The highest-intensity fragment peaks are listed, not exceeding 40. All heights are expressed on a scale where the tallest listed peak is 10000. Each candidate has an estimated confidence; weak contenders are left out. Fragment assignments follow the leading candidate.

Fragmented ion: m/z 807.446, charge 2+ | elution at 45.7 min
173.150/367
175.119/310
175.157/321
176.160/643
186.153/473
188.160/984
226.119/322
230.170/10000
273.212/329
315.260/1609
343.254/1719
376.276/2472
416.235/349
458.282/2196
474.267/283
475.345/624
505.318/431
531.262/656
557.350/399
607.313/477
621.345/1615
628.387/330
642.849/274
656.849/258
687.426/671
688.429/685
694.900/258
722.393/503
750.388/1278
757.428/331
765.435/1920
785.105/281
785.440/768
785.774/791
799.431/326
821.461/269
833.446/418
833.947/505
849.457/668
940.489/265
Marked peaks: 230.170 = tag ion, 315.260 = a1, 343.254 = b1, 376.276 = y1, 505.318 = y2, 621.345 = b3, 722.393 = a4, 750.388 = b4, 765.435 = y4, 821.461 = a5, 849.457 = b5
Best match: (+229.16)-IYDEVPYEK(+229.16)
Confidence: 98%
Competing matches: none in contention
Elemental formula: C70[13C]8H118N12[15N]2O22; Calculated monoisotopic mass: 1612.8754 Da; Bond coverage: 6 of 8; Species: Mus musculus

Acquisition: Derived from Mus musculus. Sample conditions: strain: C57BL/6 background; material: tibialis anterior muscle; health: mixed: healthy and Duchenne muscular dystrophy models; time: 16 weeks of age; multiplexed genotypes: wild type, mdx, mdx52 (3 mice each); fraction: IEF fraction 30. The peptides result from digestion with trypsin. Peptides were fragmented with HCD and the spectra were recorded on Q Exactive.